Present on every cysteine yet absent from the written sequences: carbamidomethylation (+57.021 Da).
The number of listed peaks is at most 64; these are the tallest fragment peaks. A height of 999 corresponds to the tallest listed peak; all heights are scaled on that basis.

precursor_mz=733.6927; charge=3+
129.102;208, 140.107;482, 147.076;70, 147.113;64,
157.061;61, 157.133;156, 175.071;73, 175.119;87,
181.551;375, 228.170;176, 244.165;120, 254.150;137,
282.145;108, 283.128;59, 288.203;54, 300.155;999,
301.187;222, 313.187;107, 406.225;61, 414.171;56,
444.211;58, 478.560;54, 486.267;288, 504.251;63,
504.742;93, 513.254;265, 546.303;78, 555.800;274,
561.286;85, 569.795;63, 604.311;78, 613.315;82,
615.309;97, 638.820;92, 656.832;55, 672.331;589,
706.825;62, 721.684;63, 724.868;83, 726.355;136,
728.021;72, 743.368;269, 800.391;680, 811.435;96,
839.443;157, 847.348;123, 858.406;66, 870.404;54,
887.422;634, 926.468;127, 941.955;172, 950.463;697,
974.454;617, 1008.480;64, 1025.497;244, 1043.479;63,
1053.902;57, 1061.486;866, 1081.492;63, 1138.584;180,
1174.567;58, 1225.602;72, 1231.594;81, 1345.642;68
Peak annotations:
147.11: y1 +K
244.17: y2 +P
301.19: y3 +G
486.27: y5 +GQ
615.31: y6 +E
672.33: y7 +G
743.37: y8 +A
800.39: y9 +G
887.42: y10 +S
444.21: y10^2
974.45: y11 +S
1061.49: y12 +S
1174.57: y13 +L
1231.59: y14 +G
1345.64: y16 +GG
950.46: y21^2
300.16: b2 +K[Propionyl]D
1025.50: b10
513.25: b10^2
1138.58: b11 +L
569.80: b11^2
613.32: b12^2 +S
656.83: b13^2 +S
129.10: y1-H2O
1043.48: y12-H2O
941.96: y21-NH3^2
282.15: b2-H2O
283.13: b2-NH3
1008.48: b10-NH3
504.25: b10-H2O^2
504.74: b10-NH3^2
561.29: b11-NH3^2
604.31: b12-H2O^2
157.13: a1
728.02: precursor-NH3^3
147.08: int. SS-CO
157.06: int. SS-H2O
175.07: int. SS
313.19: int. PSK
Candidate: K[Propionyl]DPSKNQGGGLSSSGAGEGQGPK
Reliability: tentative
Competing matches: [Propionyl]-KDPSKNQGGGLSSSGAGEGQGPK, speculative
The peaks do not settle the modification site.
From protein: Bifunctional glutamate/proline--tRNA ligase (EPRS1, P07814)
Position in protein: 987-1009
Species: Homo sapiens

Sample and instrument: Species in the dataset: Escherichia coli and Homo sapiens. Conditions of this sample: strain: A549; material: cells; treatment: 4% formaldehyde fixation; dose: 1 mM labeling reagent; time: 30 min labeling; medium: Ham's F-12K with 10% FBS. Enzymatic digestion was performed using trypsin. Spectra were recorded on Orbitrap Eclipse using HCD fragmentation.